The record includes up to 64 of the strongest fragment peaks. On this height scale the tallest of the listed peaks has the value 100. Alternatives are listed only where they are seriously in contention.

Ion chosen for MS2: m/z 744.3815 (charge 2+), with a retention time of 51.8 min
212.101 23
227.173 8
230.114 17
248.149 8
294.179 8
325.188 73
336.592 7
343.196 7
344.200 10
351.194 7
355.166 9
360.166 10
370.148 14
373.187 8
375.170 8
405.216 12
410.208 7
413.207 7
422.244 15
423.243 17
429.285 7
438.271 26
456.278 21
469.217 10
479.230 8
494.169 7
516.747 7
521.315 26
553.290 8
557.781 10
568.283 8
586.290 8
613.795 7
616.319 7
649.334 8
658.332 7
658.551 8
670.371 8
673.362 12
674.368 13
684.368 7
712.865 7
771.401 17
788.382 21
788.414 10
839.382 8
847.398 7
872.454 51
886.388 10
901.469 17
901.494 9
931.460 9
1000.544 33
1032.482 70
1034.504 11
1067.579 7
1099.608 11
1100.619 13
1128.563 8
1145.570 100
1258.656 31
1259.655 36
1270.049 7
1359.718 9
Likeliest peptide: (cam)-ATILC(cam)TSYVQFK 0.80
Measured neutral mass: 1486.748 Da
Fragment assignments: 212.101 b2-H2O; 230.114 b2; 294.179 y2; 325.188 b3-H2O; 343.196 b3; 375.170 int. LC(cam)T; 405.216 y3-NH3; 422.244 y3; 438.271 b4-H2O; 456.278 b4; 516.747 y8++; 521.315 y4; 616.319 b5; 684.368 y5; 771.401 y6; 872.454 y7; 1032.482 y8; 1145.570 y9; 1258.656 y10; 1259.655 y10 isotope; 1359.718 y11

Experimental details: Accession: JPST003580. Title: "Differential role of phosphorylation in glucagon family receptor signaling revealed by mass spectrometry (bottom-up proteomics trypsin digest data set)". The sample was taken from Homo sapiens. The sample: strain: FreeStyle 293-F; material: cells; treatment: biotinylated GCGR agonist; dose: 1 µM; time: 10 min. The proteins were cleaved with trypsin.